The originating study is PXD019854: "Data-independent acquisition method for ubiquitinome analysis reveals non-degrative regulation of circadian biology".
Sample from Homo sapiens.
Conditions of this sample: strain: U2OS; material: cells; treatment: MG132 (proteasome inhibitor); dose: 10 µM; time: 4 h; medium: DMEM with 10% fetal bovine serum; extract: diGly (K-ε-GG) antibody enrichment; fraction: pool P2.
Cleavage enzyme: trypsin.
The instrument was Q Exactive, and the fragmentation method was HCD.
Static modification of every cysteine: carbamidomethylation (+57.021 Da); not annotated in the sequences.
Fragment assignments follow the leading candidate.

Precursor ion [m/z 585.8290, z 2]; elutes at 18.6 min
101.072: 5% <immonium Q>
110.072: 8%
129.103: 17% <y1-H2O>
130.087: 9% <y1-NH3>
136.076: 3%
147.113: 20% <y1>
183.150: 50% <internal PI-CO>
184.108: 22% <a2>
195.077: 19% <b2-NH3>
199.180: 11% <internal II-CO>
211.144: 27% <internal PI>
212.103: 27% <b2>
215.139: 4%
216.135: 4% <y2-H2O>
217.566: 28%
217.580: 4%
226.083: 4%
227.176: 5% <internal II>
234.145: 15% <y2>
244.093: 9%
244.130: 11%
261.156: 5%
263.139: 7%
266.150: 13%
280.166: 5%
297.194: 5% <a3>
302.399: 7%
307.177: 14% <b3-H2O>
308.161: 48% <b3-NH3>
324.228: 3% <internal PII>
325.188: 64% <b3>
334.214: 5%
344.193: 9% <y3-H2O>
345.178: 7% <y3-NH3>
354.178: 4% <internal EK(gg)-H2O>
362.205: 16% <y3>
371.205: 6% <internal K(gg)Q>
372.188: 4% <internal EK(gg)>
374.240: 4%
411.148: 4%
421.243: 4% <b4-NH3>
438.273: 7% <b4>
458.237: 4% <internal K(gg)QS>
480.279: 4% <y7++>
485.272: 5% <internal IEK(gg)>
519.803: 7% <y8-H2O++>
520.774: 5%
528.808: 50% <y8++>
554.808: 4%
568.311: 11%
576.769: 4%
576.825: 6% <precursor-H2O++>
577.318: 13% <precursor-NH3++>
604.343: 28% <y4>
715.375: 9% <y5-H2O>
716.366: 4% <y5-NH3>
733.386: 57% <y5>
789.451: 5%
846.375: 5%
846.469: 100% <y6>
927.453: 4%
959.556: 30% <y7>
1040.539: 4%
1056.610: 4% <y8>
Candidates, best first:
#1 NPIIEK(gg)QSK	99%
Molecular formula: C50H87N15O17
Calculated monoisotopic mass: 1169.6404 Da
Cleavages seen: 8 of 8
Protein's organism: Homo sapiens
Observed mass: 1169.643 Da